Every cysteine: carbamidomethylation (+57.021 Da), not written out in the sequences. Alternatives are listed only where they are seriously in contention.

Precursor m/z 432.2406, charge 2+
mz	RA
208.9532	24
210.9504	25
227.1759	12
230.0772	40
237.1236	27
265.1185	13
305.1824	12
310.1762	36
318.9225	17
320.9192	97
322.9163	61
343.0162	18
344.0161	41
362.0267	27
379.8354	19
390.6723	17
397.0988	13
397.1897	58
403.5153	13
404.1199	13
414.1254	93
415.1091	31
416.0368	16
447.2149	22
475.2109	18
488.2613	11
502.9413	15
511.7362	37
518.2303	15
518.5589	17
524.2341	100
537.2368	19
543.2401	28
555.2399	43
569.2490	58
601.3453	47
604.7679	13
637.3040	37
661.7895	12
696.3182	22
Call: LIQYGNR, 0.60; else other, 0.40
Fragment assignments: 637.30 is y(5), 227.18 is b(2)

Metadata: Species sampled: Staphylococcus aureus. Activity-based protein profiling was used to find active retaining glycosidases in methicillin-resistant Staphylococcus aureus as possible drug targets. Live USA300 JE2 cells were labelled with a cocktail of three biotinylated glycosidase probes or with DMSO vehicle, in three biological replicates, and the probe-bound proteins were enriched on streptavidin and identified by LC-MS/MS. Candidate enzymes were then tested by CRISPRi silencing for growth, biofilm formation and virulence. The sample: strain: USA300 JE2; material: cells; medium: tryptic soy agar with 100 mM MgCl2; time: 24 h growth; extract: streptavidin enrichment of probe-labelled proteins. Protein digestion was performed with trypsin. Fragment spectra were generated by CID and measured on LTQ Orbitrap.